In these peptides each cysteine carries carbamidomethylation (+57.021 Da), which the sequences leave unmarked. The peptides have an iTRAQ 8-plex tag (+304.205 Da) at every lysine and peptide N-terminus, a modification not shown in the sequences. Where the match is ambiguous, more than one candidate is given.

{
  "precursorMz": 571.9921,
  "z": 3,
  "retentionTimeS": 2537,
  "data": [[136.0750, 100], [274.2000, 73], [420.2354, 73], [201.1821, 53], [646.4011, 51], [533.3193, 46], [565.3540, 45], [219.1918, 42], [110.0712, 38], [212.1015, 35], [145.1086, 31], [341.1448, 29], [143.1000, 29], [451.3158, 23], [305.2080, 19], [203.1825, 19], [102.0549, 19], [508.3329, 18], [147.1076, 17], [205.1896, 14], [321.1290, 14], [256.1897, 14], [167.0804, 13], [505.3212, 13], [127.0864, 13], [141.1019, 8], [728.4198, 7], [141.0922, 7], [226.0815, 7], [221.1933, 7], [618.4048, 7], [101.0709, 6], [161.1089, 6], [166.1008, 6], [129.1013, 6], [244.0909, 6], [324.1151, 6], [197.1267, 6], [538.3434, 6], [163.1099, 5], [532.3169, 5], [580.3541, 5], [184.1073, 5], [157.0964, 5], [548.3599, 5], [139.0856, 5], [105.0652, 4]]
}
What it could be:
1. DLLPNEYGGK - almost certain, 99%
Elemental formula: C63[13C]14H124N18[15N]2O23 | Theoretical neutral mass: 1712.9559 Da | Mass error: -0.8 ppm | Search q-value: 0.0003 | Neutral mass: 1712.954 Da | Stretches of unproven order: P4-E6
Matched peaks:
  102.0549 E immonium
  136.0750 Y immonium
  305.2080 tag ion
  341.1448 internal-PNE
  420.2354 b1
  451.3158 y1
  505.3212 a2
  508.3329 y2
  533.3193 b2
  565.3540 y3
  618.4048 a3
  646.4011 b3
  728.4198 y4

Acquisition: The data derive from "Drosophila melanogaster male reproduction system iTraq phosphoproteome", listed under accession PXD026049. Taxonomy: Drosophila melanogaster. The peptides result from digestion with trypsin. The spectra come from Q Exactive HF, and fragmentation was by HCD.